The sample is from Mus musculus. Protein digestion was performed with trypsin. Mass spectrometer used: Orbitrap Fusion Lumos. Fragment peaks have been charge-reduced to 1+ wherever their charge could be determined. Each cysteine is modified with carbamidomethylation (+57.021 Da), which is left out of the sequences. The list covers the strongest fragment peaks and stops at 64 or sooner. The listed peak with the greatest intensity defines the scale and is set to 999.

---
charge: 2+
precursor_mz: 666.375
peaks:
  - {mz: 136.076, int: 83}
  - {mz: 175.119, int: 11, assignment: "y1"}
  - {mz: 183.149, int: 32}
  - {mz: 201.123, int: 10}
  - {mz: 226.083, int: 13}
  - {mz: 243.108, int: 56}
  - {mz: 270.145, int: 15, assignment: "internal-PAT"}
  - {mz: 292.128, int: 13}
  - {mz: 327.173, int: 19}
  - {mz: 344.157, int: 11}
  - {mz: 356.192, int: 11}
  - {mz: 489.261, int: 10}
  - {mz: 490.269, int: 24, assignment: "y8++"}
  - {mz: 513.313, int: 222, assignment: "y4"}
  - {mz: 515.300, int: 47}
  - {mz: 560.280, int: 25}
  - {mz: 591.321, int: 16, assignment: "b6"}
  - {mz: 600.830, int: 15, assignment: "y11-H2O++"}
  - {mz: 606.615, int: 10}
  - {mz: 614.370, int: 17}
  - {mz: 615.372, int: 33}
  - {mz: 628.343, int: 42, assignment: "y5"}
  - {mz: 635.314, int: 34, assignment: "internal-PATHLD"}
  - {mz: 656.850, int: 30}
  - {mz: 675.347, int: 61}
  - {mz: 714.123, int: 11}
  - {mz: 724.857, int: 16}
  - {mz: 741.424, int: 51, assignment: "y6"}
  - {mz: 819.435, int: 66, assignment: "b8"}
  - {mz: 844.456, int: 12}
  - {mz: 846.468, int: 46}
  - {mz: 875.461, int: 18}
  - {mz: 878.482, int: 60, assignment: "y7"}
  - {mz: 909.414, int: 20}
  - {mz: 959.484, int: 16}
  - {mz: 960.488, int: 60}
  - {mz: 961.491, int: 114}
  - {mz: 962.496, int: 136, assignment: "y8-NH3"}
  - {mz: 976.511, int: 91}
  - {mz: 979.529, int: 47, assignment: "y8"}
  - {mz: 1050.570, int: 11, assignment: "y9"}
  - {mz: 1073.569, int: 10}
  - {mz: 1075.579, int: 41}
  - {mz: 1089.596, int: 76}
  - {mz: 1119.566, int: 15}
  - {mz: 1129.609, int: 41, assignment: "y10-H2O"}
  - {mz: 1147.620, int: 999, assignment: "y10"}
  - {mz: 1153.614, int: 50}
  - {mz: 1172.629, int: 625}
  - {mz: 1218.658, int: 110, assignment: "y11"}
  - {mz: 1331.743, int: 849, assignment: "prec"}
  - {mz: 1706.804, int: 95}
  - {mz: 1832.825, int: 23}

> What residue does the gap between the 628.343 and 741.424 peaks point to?
Difference 113.081, in line with leucine or isoleucine (L/I) (residue mass 113.084).

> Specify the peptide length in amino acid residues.
Length: 12 residues.

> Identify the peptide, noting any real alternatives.
* IAPATHLDPQLR (99%)

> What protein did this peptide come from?
Pyruvate carboxylase, mitochondrial (Pc, Q05920), residues 277 to 288 (other genes whose proteins hold it: 1).

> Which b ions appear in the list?
b6 and b8.

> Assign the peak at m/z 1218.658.
m/z 1218.658: y11, the last 11 residues (APATHLDPQLR), charge 1+.